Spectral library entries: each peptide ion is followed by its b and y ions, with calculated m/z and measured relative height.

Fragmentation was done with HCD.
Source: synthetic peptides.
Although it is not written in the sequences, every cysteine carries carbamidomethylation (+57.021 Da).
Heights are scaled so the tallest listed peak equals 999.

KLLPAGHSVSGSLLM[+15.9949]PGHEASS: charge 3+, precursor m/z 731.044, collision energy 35
106.050	71	y1
193.082	117	y2
242.186	208	b2
294.125	53	y6²⁺
342.651	27	y7²⁺
355.270	419	b3
359.224	121	b7²⁺
402.740	264	b8²⁺
452.274	40	b9²⁺
495.790	40	b10²⁺
524.301	71	b11²⁺
530.221	195	y5
567.817	215	b12²⁺
580.382	131	b6
587.242	44	y6
624.359	119	b13²⁺
680.901	42	b14²⁺
684.295	999	y7
717.441	80	b7
804.473	78	b8
831.330	141	y8
918.931	36	y19²⁺
944.414	58	y9
975.473	40	y20²⁺
1134.627	48	b12
1288.584	50	y13
1387.652	35	y14

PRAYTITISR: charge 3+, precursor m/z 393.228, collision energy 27
163.103	2	b3²⁺
175.119	78	y1
188.121	12	y3²⁺
238.645	44	y4²⁺
244.634	16	b4²⁺
254.161	30	b2
262.151	241	y2
295.158	55	b5²⁺
325.198	24	b3
351.700	6	b6²⁺
375.235	308	y3
402.224	21	b7²⁺
476.283	999	y4
488.262	131	b4
540.812	7	y9²⁺
589.309	545	b5
702.393	117	b6
803.441	18	b7

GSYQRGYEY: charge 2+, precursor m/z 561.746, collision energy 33
145.061	122	b2
182.081	999	y1
308.124	26	b3
311.124	29	y2
325.156	37	b6²⁺
436.183	11	b4
471.209	28	b8²⁺
489.719	14	y7²⁺
592.284	223	b5
649.305	193	b6
687.310	286	y5
812.369	514	b7
815.368	500	y6
941.411	778	b8
978.432	375	y7